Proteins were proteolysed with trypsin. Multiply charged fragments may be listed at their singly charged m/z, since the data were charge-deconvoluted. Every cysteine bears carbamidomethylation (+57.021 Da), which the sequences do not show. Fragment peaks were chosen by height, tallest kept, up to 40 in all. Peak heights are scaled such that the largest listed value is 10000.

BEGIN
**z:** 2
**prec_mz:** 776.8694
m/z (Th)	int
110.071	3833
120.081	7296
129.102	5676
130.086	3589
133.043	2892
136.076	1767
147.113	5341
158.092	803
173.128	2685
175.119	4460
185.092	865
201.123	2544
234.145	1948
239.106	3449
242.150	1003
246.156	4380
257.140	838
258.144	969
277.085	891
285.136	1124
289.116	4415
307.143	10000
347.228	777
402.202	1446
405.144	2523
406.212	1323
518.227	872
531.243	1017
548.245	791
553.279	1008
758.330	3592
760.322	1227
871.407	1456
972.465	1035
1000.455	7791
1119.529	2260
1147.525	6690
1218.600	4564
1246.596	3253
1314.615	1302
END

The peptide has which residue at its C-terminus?
Lysine, symbol K.

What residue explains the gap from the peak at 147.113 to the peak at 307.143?
Taking the difference yields 160.030, in agreement with cysteine (C) with carbamidomethylation, residue mass 160.031.

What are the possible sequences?
DIEREDIEFVCK
Est. probability: 99%

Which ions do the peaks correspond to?
* 147.113 = y1
* 307.143 = y2
* 406.212 = y3
* 553.279 = y4
* 758.330 = b6
* 871.407 = b7
* 1000.455 = b8
* 1147.525 = b9
* 1246.596 = b10
* 129.102 = y1-H2O
* 130.086 = y1-NH3
* 201.123 = a2
* 972.465 = a8
* 1119.529 = a9
* 1218.600 = a10
* 120.081 = imm. F
* 133.043 = imm. C(cam)

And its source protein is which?
T-complex protein 1 subunit delta (LOC118281587, A0A2H1V5C0, Spodoptera frugiperda), residues 324 to 335 (not unique: other genes encoding it, 1).

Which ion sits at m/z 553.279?
At m/z 553.279 the ion is y4, which denotes the last 4 residues (FVCK), charge 1+.